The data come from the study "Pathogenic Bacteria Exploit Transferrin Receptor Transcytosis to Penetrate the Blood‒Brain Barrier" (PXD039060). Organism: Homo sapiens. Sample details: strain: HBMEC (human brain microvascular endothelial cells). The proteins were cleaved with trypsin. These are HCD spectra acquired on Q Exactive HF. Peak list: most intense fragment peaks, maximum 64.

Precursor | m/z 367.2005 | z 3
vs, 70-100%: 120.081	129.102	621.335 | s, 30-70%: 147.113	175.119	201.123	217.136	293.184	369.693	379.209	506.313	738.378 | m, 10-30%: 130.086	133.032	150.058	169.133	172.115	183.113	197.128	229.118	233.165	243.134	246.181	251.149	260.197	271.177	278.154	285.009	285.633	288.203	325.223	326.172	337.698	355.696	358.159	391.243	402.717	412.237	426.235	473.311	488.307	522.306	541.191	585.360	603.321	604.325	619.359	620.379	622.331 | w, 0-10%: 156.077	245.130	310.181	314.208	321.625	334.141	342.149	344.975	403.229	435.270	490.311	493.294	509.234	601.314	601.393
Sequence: FTYTPVLMK
Match confidence: confident
Modified residues: none
Monoisotopic mass: 1098.5784 Da
Matched intensity: 21%
Backbone bonds with an ion: 5 of 8
Organism: Homo sapiens
Residues whose order the peaks leave open: F1-T2, Y3-P5
Assigned peaks: 120.081 F immonium, 129.102 y1-H2O, 130.086 y1-NH3, 147.113 y1, 278.154 y2, 391.243 y3, 426.235 y7++, 490.311 y4